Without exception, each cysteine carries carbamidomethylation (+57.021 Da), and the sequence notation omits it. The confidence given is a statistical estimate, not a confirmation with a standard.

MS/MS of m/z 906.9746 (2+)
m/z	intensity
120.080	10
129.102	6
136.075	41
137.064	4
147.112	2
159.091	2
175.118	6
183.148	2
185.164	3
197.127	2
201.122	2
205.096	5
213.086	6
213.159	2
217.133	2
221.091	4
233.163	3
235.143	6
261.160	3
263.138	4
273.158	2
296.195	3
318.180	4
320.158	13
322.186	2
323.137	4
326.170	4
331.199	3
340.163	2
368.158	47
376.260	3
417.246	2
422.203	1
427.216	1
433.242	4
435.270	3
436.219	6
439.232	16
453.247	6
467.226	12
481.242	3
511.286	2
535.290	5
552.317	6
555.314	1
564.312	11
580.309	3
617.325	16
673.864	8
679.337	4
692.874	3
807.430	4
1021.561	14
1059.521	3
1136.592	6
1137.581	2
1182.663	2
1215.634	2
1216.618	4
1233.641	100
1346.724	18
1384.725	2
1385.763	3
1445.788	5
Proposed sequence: FGYVLPDITKDELFR
Confidence: 0.99
Modified residues: none
Molecular formula: C86H129N19O24
Calculated monoisotopic mass: 1811.9458 Da
Explained intensity: 84%
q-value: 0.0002
Protein: Large ribosomal subunit protein uL15m (Mrpl15, Q9CPR5)
Protein positions: 239-253
Species: Mus musculus
Neutral mass: 1811.935 Da
Order taken from the database: F1-G2, I8-T9
Fragment ions: imm. F = 120.080 | imm. Y = 136.075 | y1 = 175.118 | internal VL-CO = 185.164 | b2 = 205.096 | internal PD = 213.086 | internal VL = 213.159 | internal GY = 221.091 | internal LF-CO = 233.163 | internal YV-CO = 235.143 | internal LF = 261.160 | internal YV = 263.138 | internal GYV = 320.158 | y2 = 322.186 | internal LPD = 326.170 | a3 = 340.163 | b3 = 368.158 | internal PDIT = 427.216 | internal GYVL = 433.242 | y3 = 435.270 | a4 = 439.232 | b4 = 467.226 | y8^2 = 511.286 | a5 = 552.317 | internal PDITK = 555.314 | y4 = 564.312 | b5 = 580.309 | y10^2 = 617.325 | y11^2 = 673.864 | y5 = 679.337 | y6 = 807.430 | y8 = 1021.561 | y9 = 1136.592 | y10-H2O = 1215.634 | y10-NH3 = 1216.618 | y10 = 1233.641 | y11 = 1346.724 | y12 = 1445.788

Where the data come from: The biological source of the sample is Mus musculus. Sample conditions: material: male germ cells; fraction: fraction 4. The proteins were cleaved with trypsin. Acquired on Q Exactive HF with HCD.